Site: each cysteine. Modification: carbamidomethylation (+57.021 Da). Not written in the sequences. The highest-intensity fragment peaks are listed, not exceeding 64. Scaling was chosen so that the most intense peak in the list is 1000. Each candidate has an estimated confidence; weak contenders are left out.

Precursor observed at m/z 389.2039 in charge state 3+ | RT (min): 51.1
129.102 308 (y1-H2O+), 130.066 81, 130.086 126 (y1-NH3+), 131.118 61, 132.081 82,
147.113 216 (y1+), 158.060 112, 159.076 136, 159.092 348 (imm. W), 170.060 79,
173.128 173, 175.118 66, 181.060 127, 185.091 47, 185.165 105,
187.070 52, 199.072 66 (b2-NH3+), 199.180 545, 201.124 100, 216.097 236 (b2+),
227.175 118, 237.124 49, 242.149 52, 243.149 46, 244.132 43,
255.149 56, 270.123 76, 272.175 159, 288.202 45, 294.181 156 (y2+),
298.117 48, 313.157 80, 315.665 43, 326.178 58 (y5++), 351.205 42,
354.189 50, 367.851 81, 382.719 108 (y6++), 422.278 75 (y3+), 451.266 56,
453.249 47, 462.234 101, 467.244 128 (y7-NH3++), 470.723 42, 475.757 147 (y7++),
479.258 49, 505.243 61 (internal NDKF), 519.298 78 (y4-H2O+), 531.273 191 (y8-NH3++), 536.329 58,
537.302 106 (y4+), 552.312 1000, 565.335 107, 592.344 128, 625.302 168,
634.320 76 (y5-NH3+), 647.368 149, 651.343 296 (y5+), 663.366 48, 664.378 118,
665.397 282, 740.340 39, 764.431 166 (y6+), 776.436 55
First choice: SQWLNDKFK (prob. 99%)
Modified residues: none
Chemical formula: C54H80N14O15
Theoretical neutral mass: 1164.5928 Da
Explained intensity: 36%
Bonds covered: 7 of 8
Order not fixed by the main ion series: S1-Q2

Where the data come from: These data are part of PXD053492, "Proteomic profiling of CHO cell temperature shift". The origin of the sample is Cricetulus griseus. Experimental condition: strain: CHO-K1 (monoclonal antibody producing); material: cells; medium: SFM-II; treatment: 37 °C (no shift). The digest was prepared with trypsin. The mass spectrometer used was Orbitrap Eclipse, with HCD as the fragmentation method.